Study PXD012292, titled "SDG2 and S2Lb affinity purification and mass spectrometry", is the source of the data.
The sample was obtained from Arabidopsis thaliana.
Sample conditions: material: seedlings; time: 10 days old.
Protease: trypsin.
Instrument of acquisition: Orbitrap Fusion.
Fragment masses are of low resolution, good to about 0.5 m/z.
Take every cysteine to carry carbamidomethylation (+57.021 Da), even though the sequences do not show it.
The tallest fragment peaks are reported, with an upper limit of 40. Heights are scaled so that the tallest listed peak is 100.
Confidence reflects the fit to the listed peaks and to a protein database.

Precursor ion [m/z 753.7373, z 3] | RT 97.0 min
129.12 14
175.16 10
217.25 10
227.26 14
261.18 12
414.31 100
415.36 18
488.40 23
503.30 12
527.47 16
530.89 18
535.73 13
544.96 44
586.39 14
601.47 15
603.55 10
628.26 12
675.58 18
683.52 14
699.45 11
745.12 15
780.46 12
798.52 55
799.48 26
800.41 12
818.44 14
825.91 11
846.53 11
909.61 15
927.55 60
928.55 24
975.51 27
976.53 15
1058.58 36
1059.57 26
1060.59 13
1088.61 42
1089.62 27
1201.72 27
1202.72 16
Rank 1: TTDGKPFVELLMEN(+0.98)GVIPGIK (98%)
Modifications: deamidation on N14; Monoisotopic mass: 2258.1868 Da; Explained intensity: 80%; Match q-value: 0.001; Protein: Fructose-bisphosphate aldolase 5, cytosolic (FBA5, O65581); Species: Arabidopsis thaliana; Neutral mass: 2258.190 Da
Matched peaks:
129.12 14 y1-H2O
175.16 10 a2
217.25 10 ?
227.26 14 ?
261.18 12 ?
414.31 100 y4
415.36 18 y4 isotope
488.40 23 b9++
503.30 12 b5
527.47 16 y5
530.89 18 ?
535.73 13 ?
544.96 44 b10++
586.39 14 y11++
601.47 15 b11++
603.55 10 ?
628.26 12 ?
675.58 18 ?
683.52 14 y7
699.45 11 ?
745.12 15 ?
780.46 12 ?
798.52 55 y8
799.48 26 y8 isotope
800.41 12 ?
818.44 14 a8
825.91 11 ?
846.53 11 b8
909.61 15 y9-H2O
927.55 60 y9
928.55 24 y9 isotope
975.51 27 b9
976.53 15 b9 isotope
1058.58 36 y10
1059.57 26 y10 isotope
1060.59 13 ?
1088.61 42 b10
1089.62 27 b10 isotope
1201.72 27 b11
1202.72 16 b11 isotope